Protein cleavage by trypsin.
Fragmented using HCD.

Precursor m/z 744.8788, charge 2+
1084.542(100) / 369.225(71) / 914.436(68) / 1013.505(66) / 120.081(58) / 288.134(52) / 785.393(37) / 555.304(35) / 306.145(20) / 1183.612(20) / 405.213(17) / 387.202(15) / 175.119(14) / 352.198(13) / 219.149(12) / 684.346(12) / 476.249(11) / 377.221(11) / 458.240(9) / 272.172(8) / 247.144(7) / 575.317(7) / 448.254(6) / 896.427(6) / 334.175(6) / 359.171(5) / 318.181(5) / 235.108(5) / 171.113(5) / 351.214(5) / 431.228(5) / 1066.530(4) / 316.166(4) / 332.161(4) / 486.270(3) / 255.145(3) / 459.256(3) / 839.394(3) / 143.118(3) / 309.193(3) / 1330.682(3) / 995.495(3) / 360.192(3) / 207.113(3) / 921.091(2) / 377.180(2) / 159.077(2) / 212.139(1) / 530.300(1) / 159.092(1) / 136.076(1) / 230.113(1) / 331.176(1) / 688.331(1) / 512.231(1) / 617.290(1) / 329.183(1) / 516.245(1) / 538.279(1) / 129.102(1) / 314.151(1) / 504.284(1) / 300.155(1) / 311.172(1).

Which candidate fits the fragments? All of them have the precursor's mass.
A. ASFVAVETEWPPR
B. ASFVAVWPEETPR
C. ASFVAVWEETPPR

Best fit: A

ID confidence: 0.99
Explained peaks: 1084.542 -> y9, 369.225 -> y3, 914.436 -> y7, 1013.505 -> y8, 120.081 -> immonium F, 288.134 -> b3-H2O, 785.393 -> y6, 555.304 -> y4, 306.145 -> b3, 1183.612 -> y10, 405.213 -> b4, 387.202 -> b4-H2O, 175.119 -> y1, 352.198 -> y3-NH3, 219.149 -> int. FV-CO, 684.346 -> y5, 476.249 -> b5, 377.221 -> a4, 458.240 -> b5-H2O, 272.172 -> y2, 247.144 -> int. FV, 575.317 -> b6, 448.254 -> a5, 896.427 -> y7-H2O, 334.175 -> int. SFV, 318.181 -> int. FVA, 235.108 -> int. SF, 171.113 -> int. VA, 351.214 -> y3-H2O, 1066.530 -> y9-H2O, 316.166 -> int. SFV-H2O, 255.145 -> y2-NH3, 143.118 -> int. VA-CO, 1330.682 -> y11, 995.495 -> y8-H2O, 207.113 -> int. SF-CO, 159.077 -> b2, 159.092 -> immonium W, 538.279 -> y4-NH3, 300.155 -> int. AVE